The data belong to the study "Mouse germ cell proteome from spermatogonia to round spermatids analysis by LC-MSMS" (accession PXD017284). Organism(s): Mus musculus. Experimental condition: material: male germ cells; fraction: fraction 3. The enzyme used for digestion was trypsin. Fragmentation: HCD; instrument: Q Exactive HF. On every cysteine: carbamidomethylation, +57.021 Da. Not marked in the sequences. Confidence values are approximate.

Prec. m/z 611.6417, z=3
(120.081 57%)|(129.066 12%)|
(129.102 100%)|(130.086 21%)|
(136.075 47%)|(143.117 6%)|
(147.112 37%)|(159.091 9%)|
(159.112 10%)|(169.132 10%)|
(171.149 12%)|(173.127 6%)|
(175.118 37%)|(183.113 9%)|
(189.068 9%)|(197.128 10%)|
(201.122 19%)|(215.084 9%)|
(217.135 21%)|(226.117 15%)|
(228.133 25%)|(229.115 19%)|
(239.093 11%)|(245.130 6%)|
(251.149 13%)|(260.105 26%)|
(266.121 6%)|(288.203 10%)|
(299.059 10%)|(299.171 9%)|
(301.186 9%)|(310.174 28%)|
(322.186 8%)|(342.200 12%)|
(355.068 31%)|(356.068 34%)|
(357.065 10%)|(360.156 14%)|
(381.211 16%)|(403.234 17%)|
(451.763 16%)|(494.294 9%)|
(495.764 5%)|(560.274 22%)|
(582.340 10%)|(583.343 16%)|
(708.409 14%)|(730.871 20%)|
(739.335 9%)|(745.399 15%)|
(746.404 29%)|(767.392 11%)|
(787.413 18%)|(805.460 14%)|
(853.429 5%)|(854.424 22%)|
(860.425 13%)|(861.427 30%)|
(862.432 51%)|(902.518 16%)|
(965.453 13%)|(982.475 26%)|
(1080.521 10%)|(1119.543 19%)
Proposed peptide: AGMLDILHQSGSELAYK
Reliability: 99%
Cleavages seen: 11 of 16; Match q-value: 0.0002; Taxon: Mus musculus; Neutral mass: 1831.903 Da; Order not fixed by the main ion series: A1-G2, D5-L7, G11-E13
Assignments: 129.066 = b2; 129.102 = y1-H2O; 130.086 = y1-NH3; 136.075 = Imm-Y; 147.112 = y1; 260.105 = b3; 310.174 = y2; 342.200 = int. LDI; 360.156 = int. MLD; 381.211 = y3; 494.294 = y4; 560.274 = y10++; 730.871 = y13++; 767.392 = y7; 787.413 = y14++; 854.424 = y8; 965.453 = y9-NH3; 982.475 = y9; 1119.543 = y10